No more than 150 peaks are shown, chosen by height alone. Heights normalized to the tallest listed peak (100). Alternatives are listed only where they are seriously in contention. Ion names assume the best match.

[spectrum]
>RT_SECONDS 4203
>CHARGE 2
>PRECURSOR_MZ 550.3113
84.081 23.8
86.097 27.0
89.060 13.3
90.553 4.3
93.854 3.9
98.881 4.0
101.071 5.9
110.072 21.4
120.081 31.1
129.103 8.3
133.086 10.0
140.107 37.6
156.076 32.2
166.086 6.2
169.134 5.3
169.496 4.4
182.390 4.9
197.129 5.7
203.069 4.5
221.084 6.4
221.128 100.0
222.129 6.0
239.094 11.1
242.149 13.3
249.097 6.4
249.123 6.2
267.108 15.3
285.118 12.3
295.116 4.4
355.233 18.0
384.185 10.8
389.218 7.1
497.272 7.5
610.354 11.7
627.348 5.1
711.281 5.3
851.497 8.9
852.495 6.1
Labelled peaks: 156.08 is y1 +H; 285.12 is y2 +E; 384.19 is y3 +V; 497.27 is y4 +L; 610.35 is y5 +L; 851.50 is y7 +GK[Propionyl]; 249.12 is b2 +TF; 267.11 is y2-18; 221.13 is a2; 242.15 is GK[Propionyl] internal; 355.23 is GK[Propionyl]L internal; 389.22 is FGK[Propionyl] internal; 86.10 is L/I immonium; 110.07 is H immonium; 120.08 is F immonium; 222.13 is a2 M+1; 852.50 is y7 M+1
Putative IDs:
1) TFGK[Propionyl]LLVEH	90%
Formula: C52H82N12O14
Calculated monoisotopic mass: 1098.6073 Da
Bonds covered: 6 of 8
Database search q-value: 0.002
Protein's organism: Mus musculus
Precursor neutral mass: 1098.608 Da
Specificity: one end was not made by the enzyme
Stretches of unproven order: T1-F2, G3-K4

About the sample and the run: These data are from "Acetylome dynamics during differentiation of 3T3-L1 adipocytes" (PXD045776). Material from Mus musculus was analysed. Conditions of this sample: strain: 3T3-L1; material: differentiating adipocyte cells; extract: acetyl-lysine peptide immunoaffinity enrichment. Enzyme: trypsin. Instrument = Q Exactive HF.